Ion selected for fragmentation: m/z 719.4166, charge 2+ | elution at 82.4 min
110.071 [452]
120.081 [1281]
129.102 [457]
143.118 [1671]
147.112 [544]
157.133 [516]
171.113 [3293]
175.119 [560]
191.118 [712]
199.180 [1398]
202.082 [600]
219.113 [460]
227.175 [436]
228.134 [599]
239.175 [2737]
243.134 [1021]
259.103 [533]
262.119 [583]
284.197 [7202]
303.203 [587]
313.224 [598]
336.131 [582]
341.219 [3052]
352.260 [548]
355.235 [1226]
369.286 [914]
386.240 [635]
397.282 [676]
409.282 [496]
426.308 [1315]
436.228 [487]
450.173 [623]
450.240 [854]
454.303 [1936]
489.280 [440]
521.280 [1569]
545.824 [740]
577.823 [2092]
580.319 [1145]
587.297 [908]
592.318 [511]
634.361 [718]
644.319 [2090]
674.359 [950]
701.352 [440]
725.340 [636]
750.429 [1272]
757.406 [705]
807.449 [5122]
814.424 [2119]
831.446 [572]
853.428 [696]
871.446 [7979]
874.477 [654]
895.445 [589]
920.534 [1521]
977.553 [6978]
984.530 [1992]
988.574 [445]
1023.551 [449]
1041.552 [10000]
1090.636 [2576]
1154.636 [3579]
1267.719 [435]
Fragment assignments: y11+ = 1041.552 | y9+ = 871.446 | b3+ = 284.197 | y11-CH4SO+ = 977.553 | y9-CH4SO+ = 807.449 | y12+ = 1154.636 | b2+ = 171.113 | IGLG internal = 341.219 | y12-CH4SO+ = 1090.636 | y8+ = 814.424 | y12++ = 577.823 | y6+ = 644.319 | y10+ = 984.530 | b5+ = 454.303 | a2+ = 143.118 | y11++ = 521.280 | y10-CH4SO+ = 920.534 | II-CO internal = 199.180 | a5+ = 426.308 | y8-CH4SO+ = 750.429 | AIIG internal = 355.235 | y6-CH4SO+ = 580.319 | a4+ = 369.286 | y5+ = 587.297 | y4+ = 450.240 | y12-CH4SO++ = 545.824 | y13++ = 634.361 | y7+ = 757.406 | b4+ = 397.282 | y4-CH4SO+ = 386.240 | GLG internal = 228.134 | y3+ = 303.203 | y1+ = 147.112 | y9++ = 436.228 | y1-H2O+ = 129.102 | imm. H = 110.071 | y11-CH4SO++ = 489.280 | II internal = 227.175 | y13+ = 1267.719
Top hit: VAIIGLGGLGHM[Oxidation]GVK, probability 99%
Calculated monoisotopic mass: 1436.8174 Da
Mass error: +0.9 ppm
Matched intensity: 82%
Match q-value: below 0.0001
Species: Mycobacterium tuberculosis
Measured neutral mass: 1436.819 Da
Residues whose order the peaks leave open: V1-A2, G13-V14

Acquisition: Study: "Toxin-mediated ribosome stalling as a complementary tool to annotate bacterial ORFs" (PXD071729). Source organism: Mycobacterium tuberculosis H37Rv. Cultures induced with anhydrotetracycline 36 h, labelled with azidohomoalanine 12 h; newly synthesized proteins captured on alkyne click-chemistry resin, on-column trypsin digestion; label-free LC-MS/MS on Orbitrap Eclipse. The proteins were cleaved with trypsin. The spectra were recorded on Orbitrap Eclipse.